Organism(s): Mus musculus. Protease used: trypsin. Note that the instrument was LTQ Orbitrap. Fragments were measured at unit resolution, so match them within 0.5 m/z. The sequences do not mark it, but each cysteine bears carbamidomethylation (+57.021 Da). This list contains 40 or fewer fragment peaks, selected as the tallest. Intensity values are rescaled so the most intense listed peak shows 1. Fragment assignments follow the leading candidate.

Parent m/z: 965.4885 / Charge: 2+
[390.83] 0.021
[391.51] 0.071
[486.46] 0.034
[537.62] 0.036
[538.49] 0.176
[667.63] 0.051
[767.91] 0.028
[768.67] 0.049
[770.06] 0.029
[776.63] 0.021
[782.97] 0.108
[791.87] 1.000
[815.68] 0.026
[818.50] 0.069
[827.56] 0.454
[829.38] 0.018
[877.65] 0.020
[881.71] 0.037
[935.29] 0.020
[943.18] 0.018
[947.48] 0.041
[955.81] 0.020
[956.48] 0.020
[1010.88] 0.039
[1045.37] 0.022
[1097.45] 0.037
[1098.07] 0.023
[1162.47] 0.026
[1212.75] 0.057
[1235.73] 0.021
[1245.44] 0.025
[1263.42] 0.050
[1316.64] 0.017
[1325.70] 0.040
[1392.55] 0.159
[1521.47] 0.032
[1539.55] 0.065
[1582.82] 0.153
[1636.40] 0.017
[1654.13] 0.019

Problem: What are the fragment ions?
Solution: y(3) = 391.51, y(4) = 538.49, y(5) = 667.63, y(6) = 768.67, y(13)-H2O^2+ = 782.97, y(13)^2+ = 791.87, y(14)-H2O^2+ = 818.50, y(14)^2+ = 827.56, y(7) = 881.71, prec-H2O^2+ = 956.48, b(10) = 1162.47, y(10) = 1212.75, a(11) = 1235.73, b(11) = 1263.42, y(11) = 1325.70, b(12) = 1392.55, b(13) = 1539.55, y(13) = 1582.82

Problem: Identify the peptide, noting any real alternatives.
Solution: YIAPCLDSELTEFPLR[Label:13C(6)] - firm

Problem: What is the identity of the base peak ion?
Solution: It is y(13)^2+ at m/z 791.87: the last 13 residues (PCLDSELTEFPLR), charge 2+.